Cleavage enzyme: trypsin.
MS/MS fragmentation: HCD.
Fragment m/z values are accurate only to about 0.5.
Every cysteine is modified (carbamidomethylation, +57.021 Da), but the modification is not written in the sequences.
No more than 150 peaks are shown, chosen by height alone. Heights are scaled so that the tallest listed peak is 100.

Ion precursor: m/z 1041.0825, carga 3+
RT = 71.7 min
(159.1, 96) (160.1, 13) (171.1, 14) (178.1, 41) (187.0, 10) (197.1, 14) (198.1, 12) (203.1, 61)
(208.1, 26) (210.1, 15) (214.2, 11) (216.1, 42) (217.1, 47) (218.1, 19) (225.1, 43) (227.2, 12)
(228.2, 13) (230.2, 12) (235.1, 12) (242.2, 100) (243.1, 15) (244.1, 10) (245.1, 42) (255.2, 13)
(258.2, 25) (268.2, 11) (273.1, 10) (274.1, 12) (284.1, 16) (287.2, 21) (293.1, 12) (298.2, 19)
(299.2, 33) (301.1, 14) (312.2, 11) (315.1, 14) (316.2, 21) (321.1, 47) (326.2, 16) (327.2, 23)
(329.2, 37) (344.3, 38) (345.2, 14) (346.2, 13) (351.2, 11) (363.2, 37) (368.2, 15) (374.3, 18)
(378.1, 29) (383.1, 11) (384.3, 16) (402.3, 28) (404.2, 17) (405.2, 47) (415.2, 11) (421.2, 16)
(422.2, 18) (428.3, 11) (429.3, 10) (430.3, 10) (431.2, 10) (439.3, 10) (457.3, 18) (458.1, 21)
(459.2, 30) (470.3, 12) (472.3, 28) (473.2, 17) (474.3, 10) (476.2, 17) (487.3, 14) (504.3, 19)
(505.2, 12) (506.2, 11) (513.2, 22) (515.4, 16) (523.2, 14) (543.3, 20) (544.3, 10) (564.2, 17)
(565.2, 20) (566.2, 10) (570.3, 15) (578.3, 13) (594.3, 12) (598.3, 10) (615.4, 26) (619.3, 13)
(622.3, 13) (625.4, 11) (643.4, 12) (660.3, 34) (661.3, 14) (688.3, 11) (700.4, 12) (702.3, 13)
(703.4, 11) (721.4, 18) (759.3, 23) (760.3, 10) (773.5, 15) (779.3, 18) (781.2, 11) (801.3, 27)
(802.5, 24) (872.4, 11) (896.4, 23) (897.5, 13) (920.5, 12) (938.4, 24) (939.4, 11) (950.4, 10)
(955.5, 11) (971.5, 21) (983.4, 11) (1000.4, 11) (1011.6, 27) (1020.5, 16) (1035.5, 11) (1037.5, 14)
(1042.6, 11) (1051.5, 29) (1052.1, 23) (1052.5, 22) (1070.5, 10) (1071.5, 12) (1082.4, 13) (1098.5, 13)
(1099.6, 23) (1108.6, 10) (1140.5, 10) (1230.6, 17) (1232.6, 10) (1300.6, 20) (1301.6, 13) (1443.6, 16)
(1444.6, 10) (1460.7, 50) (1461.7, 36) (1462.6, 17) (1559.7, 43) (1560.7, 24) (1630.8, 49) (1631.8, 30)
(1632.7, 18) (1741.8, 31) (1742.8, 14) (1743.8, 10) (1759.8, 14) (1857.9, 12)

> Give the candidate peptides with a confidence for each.
1. LQSGAWGCCPFVQAVCCEDHVHCCPS - 99%

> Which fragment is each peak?
159.1 (imm(W)), 203.1 (y2+), 214.2 (a2+), 242.2 (b2+), 312.2 (b3-NH3+), 329.2 (b3+), 363.2 (y3+), 368.2 (b4-H2O+), 439.3 (b5-H2O+), 457.3 (b5+), 523.2 (y4+), 615.4 (a6+), 625.4 (b6-H2O+), 643.4 (b6+), 660.3 (y5+), 661.3 (y5+ iso1), 700.4 (b7+), 759.3 (y6+), 760.3 (y6+ iso1), 896.4 (y7+), 897.5 (y7+ iso1), 1011.6 (y8+), 1020.5 (b9+), 1051.5 (y17++), 1099.6 (b10-H2O+), 1140.5 (y9+), 1559.7 (y12+), 1560.7 (y12+ iso1), 1630.8 (y13+), 1631.8 (y13+ iso1), 1857.9 (y15+)